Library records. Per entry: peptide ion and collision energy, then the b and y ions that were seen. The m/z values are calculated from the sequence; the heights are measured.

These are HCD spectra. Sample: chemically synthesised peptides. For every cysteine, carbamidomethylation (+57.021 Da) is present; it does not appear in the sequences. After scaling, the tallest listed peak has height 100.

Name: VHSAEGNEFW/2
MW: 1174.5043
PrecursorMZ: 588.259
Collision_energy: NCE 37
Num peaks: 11
205.097 100 y(1)+
237.135 68 b(2)+
324.167 32 b(3)+
352.166 24 y(2)+
395.204 12 b(4)+
481.208 2 y(3)+
524.246 28 b(5)+
581.268 16 b(6)+
695.311 44 b(7)+
824.353 59 b(8)+
971.422 9 b(9)+

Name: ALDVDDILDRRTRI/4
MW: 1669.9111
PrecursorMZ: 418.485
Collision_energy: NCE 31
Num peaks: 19
132.102 1 y(1)+
185.128 10 b(2)+
234.489 9 y(5)+++
273.180 2 y(4)++
300.155 2 b(3)+
310.526 3 y(7)+++
348.221 15 y(8)+++
351.230 37 y(5)++
386.563 21 y(9)+++
424.905 4 y(10)+++
457.928 31 y(11)+++
465.286 2 y(7)++
496.271 100 y(12)+++
521.828 12 y(8)++
533.965 17 y(13)+++
579.341 5 y(9)++
636.855 14 y(10)++
686.389 3 y(11)++
743.902 4 y(12)++

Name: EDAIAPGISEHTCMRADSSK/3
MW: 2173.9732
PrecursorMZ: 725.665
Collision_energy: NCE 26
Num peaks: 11
147.113 1 y(1)+
245.077 6 b(2)+
316.114 13 b(3)+
429.198 7 b(4)+
500.235 5 b(5)+
704.801 5 y(12)++
789.854 6 y(14)++
838.380 100 y(15)++
873.898 52 y(16)++
930.441 11 y(17)++
965.959 9 y(18)++

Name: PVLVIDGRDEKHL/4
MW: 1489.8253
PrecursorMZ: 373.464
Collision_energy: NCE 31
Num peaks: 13
132.102 11 y(1)+
197.128 74 b(2)+
263.653 6 y(4)++
269.161 39 y(2)+
285.487 3 y(7)+++
310.213 100 b(3)+
397.256 3 y(3)+
409.281 33 b(4)+
427.728 23 y(7)++
485.241 56 y(8)++
526.298 2 y(4)+
541.783 10 y(9)++
591.317 3 y(10)++

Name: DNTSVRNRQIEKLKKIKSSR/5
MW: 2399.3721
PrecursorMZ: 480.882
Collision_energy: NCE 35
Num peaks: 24
175.119 30 y(1)+
230.077 22 b(2)+
239.143 9 y(4)++
262.151 13 y(2)+
282.855 1 y(7)+++
295.685 14 y(5)++
320.550 14 y(8)+++
331.125 2 b(3)+
349.183 88 y(3)+
359.732 37 y(6)++
363.249 11 y(9)+++
423.780 33 y(7)++
477.278 100 y(4)+
480.322 25 y(8)++
481.255 36 b(12)+++
486.644 2 y(12)+++
576.692 4 y(14)+++
590.362 60 y(5)+
604.346 6 b(15)+++
608.890 4 y(10)++
657.331 6 b(11)++
718.457 20 y(6)+
721.379 4 b(12)++
846.552 3 y(7)+

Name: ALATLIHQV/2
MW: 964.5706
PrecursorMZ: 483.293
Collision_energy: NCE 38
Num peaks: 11
118.086 2 y(1)+
185.128 88 b(2)+
246.145 19 y(2)+
256.166 8 b(3)+
305.190 1 y(5)++
357.213 3 b(4)+
383.204 100 y(3)+
496.288 16 y(4)+
609.372 8 y(5)+
710.420 9 y(6)+
781.457 12 y(7)+

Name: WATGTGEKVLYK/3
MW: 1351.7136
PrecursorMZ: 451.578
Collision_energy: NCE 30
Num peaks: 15
147.113 61 y(1)+
258.124 10 b(2)+
310.176 38 y(2)+
325.715 7 y(5)++
418.747 10 y(7)++
423.260 20 y(3)+
469.271 12 y(8)++
497.782 38 y(9)++
522.329 19 y(4)+
548.306 62 y(10)++
583.824 100 y(11)++
650.424 7 y(5)+
836.488 28 y(7)+
937.535 7 y(8)+
994.557 20 y(9)+

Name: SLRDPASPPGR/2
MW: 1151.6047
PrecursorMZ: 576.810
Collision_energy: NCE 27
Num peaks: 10
175.119 15 y(1)+
201.123 26 b(2)+
357.224 8 b(3)+
426.246 20 y(4)+
472.251 85 b(4)+
513.278 6 y(5)+
681.368 100 y(7)+
727.373 25 b(7)+
796.395 15 y(8)+
824.426 8 b(8)+

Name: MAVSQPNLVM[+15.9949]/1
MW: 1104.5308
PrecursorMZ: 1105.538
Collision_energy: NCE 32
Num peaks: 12
166.053 21 y(1)+
203.085 28 b(2)+
265.122 22 y(2)+
302.153 22 b(3)+
378.206 12 y(3)+
389.185 7 b(4)+
492.249 4 y(4)+
517.244 9 b(5)+
589.301 100 y(5)+
614.297 2 b(6)+
728.340 2 b(7)+
841.424 5 b(8)+